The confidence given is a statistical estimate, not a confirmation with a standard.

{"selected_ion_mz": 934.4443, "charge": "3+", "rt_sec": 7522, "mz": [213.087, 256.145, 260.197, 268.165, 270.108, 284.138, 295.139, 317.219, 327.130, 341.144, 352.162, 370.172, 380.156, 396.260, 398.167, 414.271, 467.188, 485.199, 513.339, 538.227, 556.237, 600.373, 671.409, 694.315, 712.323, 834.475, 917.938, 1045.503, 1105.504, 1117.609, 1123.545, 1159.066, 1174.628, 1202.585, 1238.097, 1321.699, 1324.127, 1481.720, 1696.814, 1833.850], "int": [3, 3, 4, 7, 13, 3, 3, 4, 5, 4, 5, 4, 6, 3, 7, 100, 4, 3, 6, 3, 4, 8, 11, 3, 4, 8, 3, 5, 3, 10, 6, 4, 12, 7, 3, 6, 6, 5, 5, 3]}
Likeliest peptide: GPN(+0.98)GASAGVGAQHSQC(+57.02)FGPWYASVPGLK
ID confidence: 98%
Runners-up: none
Molecular formula: C124H181N35O38S
Monoisotopic mass: 2800.3027 Da
Matched intensity: 95%
Backbone bonds with an ion: 19 of 27
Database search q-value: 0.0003
Protein's organism: Leishmania tarentolae
Neutral mass: 2800.311 Da
Order not shown by the fragments: G1-P2, G8-V9, G10-H13, S14-Q15, P19-W20, L27-K28
Labelled peaks: internal PN(+0.98) = 213.09, internal PW-CO = 256.15, y2 = 260.20, internal PGL = 268.17, b3 = 270.11, internal PW = 284.14, y3 = 317.22, b4 = 327.13, internal PN(+0.98)GA = 341.14, a5 = 370.17, b5-H2O = 380.16, y4-H2O = 396.26, b5 = 398.17, y4 = 414.27, b6-H2O = 467.19, b6 = 485.20, y5 = 513.34, b7-H2O = 538.23, b7 = 556.24, y6 = 600.37, y7 = 671.41, b9-H2O = 694.32, b9 = 712.32, y8 = 834.48, y19(2+) = 1045.50, b13 = 1105.50, y10 = 1117.61, y21(2+) = 1123.55, y22(2+) = 1159.07, y11 = 1174.63, y23(2+) = 1202.59, y24(2+) = 1238.10, y12 = 1321.70, y26(2+) = 1324.13, y13 = 1481.72, y15 = 1696.81

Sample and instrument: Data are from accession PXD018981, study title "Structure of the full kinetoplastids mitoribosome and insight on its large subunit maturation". The study's record names Leishmania tarentolae and Trypanosoma cruzi cruzi. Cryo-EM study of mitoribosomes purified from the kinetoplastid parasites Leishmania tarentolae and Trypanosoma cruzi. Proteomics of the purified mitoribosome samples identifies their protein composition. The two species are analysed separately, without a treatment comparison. The peptides result from digestion with trypsin. The instrument in this experiment was Q Exactive.